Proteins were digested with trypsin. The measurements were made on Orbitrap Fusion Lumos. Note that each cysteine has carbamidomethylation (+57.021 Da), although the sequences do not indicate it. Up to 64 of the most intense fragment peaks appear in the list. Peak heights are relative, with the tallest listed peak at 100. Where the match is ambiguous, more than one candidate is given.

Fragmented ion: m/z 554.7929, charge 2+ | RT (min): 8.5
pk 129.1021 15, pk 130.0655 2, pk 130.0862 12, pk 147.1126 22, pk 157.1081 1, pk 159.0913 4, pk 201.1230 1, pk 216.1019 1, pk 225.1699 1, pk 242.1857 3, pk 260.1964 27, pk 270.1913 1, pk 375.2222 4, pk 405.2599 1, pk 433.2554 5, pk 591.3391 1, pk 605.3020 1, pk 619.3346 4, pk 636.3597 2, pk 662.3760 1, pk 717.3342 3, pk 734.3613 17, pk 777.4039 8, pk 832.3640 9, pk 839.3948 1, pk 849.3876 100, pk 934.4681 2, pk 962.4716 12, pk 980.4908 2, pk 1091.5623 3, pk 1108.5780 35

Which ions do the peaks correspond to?
147.11 = y1; 260.20 = y2; 375.22 = y3; 839.39 = y6; 270.19 = b2; 433.26 = b3; 619.33 = b4; 734.36 = b5; 849.39 = b6; 962.47 = b7; 129.10 = y1-H2O; 130.09 = y1-NH3; 242.19 = y2-H2O; 934.47 = y7-H2O; 717.33 = b5-NH3; 832.36 = b6-NH3; 405.26 = a3; 591.34 = a4; 1108.58 = p; 159.09 = immonium W

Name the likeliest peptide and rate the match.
{"RLYWDDLK": "99%"}

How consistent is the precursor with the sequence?
m/z (calc) = 554.7929; error = 0.0 ppm.

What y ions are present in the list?
y1, y2, y3 and y6.

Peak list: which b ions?
b2, b3, b4, b5, b6 and b7.

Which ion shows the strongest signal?
The signal at m/z 849.3876 is annotated b6: the first 6 residues (RLYWDD), charge 1+.